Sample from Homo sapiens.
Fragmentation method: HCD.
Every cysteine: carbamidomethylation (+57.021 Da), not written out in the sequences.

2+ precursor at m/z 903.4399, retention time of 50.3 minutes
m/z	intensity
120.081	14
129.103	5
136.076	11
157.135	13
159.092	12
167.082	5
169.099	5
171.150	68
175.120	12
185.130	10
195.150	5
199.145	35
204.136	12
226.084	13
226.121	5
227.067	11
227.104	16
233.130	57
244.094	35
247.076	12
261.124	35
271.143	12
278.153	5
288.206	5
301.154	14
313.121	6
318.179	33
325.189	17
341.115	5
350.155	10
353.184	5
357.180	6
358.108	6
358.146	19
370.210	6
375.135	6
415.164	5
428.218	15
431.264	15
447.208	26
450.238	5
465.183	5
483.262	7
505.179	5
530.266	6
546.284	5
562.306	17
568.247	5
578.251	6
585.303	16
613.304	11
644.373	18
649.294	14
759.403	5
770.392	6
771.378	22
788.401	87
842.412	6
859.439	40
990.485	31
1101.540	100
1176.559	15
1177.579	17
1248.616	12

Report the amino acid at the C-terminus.
K (lysine).

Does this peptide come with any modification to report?
None to report.

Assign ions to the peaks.
y7 = 788.401 | a2 = 171.150 | int. PY-CO = 233.130 | y8 = 859.439 | b2 = 199.145 | int. PY = 261.124 | y3 = 318.179 | y9 = 990.485 | int. PYW = 447.208 | y7-NH3 = 771.378 | int. PEM = 358.146 | y5 = 562.306 | int. PE = 227.104 | y4 = 431.264 | y10 = 1176.559 | y3-NH3 = 301.154 | int. VGN = 271.143 | y2 = 204.136 | immonium W = 159.092 | b6-NH3 = 613.304 | immonium Y = 136.076 | int. PYWM = 578.251 | y7-H2O = 770.392 | b4 = 370.210 | y8-NH3 = 842.412 | b5-NH3 = 450.238 | y1-H2O = 129.103 | b4-NH3 = 353.184 | int. AP = 169.099

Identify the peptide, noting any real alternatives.
VVGNPYWMAPEMLNGK - 0.99

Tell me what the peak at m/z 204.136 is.
The signal at m/z 204.136 corresponds to y2, namely the last 2 residues (GK), charge 1+.

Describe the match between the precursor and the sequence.
With a calculated m/z of 903.4393, the error comes to +0.7 ppm.